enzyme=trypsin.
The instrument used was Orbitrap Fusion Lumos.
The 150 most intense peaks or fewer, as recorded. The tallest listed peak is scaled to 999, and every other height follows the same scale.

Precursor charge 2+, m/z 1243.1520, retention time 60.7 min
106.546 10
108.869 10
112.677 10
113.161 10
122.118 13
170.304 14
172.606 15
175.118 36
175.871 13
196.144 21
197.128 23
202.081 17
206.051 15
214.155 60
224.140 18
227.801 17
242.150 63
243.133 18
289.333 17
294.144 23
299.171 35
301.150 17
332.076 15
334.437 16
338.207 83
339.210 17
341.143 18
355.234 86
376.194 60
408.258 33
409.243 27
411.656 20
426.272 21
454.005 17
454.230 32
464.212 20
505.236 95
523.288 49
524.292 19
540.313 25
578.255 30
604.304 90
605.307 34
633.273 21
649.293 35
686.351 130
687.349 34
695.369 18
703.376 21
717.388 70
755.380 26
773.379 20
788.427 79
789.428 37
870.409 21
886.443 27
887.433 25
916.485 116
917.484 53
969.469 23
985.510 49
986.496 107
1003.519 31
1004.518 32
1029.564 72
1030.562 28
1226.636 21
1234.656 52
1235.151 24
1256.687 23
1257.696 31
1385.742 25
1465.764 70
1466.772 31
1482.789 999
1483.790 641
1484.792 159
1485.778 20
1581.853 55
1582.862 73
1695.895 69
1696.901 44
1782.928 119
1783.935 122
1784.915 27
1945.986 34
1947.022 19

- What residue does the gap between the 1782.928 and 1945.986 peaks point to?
  The gap amounts to 163.058; the matching residue is tyrosine (Y) at residue mass 163.063.

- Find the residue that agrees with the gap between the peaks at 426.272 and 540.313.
  Subtraction gives 114.041, which matches the residue mass of asparagine (N) (114.043).

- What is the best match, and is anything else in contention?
  QLLANYSNVPENLIQAIVESNR
Chance of being right: 0.99

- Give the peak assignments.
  [(175.118, "y1"), (376.194, "y3"), (505.236, "y4"), (604.304, "y5"), (717.388, "y6"), (788.427, "y7"), (916.485, "y8"), (1029.564, "y9"), (1256.687, "y11"), (1385.742, "y12"), (1482.789, "y13"), (1581.853, "y14"), (1695.895, "y15"), (1782.928, "y16"), (1945.986, "y17"), (242.150, "b2"), (355.234, "b3"), (426.272, "b4"), (540.313, "b5"), (703.376, "b6"), (1003.519, "b9"), (1465.764, "y13-NH3"), (224.140, "b2-H2O"), (338.207, "b3-NH3"), (408.258, "b4-H2O"), (409.243, "b4-NH3"), (523.288, "b5-NH3"), (686.351, "b6-NH3"), (773.379, "b7-NH3"), (886.443, "b8-H2O"), (887.433, "b8-NH3"), (985.510, "b9-H2O"), (986.496, "b9-NH3"), (214.155, "a2"), (197.128, "int(VP)"), (202.081, "int(SN)"), (299.171, "int(LAN)"), (301.150, "int(SNV)"), (341.143, "int(PEN)"), (454.230, "int(PENL)"), (464.212, "int(YSNV)"), (695.369, "int(PENLIQ)"), (339.210, "b3-NH3 M+1"), (524.292, "b5-NH3 M+1"), (605.307, "y5 M+1"), (687.349, "b6-NH3 M+1"), (789.428, "y7 M+1"), (917.484, "y8 M+1"), (1004.518, "b9 M+1"), (1030.562, "y9 M+1"), (1257.696, "y11 M+1"), (1466.772, "y13-NH3 M+1"), (1483.790, "y13 M+1"), (1484.792, "y13 M+2"), (1582.862, "y14 M+1"), (1696.901, "y15 M+1"), (1783.935, "y16 M+1")]